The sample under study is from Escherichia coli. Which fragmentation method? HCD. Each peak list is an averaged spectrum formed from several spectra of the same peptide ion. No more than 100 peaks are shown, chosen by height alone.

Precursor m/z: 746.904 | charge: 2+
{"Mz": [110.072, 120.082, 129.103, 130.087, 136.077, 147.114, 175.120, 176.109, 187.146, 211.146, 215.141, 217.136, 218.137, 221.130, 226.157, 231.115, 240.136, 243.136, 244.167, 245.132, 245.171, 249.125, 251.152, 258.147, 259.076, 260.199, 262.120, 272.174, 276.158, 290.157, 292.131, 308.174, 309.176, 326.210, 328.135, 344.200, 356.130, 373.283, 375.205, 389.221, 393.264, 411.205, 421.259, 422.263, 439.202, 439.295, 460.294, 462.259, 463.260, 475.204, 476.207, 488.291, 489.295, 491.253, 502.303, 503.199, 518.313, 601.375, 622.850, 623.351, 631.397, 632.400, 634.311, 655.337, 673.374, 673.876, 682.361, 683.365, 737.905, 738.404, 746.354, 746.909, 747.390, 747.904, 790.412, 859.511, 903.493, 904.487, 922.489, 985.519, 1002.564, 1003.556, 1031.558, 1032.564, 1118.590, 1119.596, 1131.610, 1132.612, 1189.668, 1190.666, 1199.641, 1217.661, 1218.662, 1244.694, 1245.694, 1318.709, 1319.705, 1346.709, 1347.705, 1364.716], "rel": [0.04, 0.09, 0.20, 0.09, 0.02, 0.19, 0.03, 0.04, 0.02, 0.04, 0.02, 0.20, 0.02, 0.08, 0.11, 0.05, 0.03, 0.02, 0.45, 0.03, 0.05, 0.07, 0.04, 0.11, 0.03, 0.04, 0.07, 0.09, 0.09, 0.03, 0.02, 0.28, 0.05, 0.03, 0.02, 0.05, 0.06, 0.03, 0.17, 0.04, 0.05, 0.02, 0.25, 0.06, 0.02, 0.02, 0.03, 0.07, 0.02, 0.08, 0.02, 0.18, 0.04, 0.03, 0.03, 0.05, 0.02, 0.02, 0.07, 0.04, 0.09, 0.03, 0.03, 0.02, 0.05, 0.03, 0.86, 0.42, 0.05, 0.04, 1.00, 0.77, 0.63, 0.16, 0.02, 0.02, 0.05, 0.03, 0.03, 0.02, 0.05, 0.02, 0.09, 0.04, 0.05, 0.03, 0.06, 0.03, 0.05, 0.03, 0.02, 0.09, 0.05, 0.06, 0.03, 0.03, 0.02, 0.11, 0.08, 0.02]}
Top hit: FTLEVLRGDSVEK
Probability correct: 99%
Calculated mass: 1491.7933 Da
Bonds covered: 11 of 12
Protein's organism: Escherichia coli
Stretches of unproven order: G8-D9
Marked peaks:
F immonium: 120.082
y1-H2O: 129.103
y1-NH3: 130.087
y1: 147.114
a2: 221.130
b2-H2O: 231.115
b2: 249.125
y2-H2O: 258.147
y2: 276.158
b3-H2O: 344.200
y4: 462.259
a4: 463.260
b4: 491.253
y11 2+: 622.850
y11 2+ isotope: 623.351
y6: 634.311
y12 2+: 673.374
y12 2+ isotope: 673.876
parent-H2O 2+: 737.905
parent-H2O 2+ isotope: 738.404
parent 2+: 746.909
y7: 790.412
b7: 859.511
y8: 903.493
y8 isotope: 904.487
y9: 1002.564
a9: 1003.556
b9: 1031.558
b9 isotope: 1032.564
b10: 1118.590
b10 isotope: 1119.596
y10: 1131.610
y10 isotope: 1132.612
a11: 1189.668
a11 isotope: 1190.666
b11-H2O: 1199.641
b11: 1217.661
b11 isotope: 1218.662
y11: 1244.694
y11 isotope: 1245.694
a12: 1318.709
a12 isotope: 1319.705
b12: 1346.709
b12 isotope: 1347.705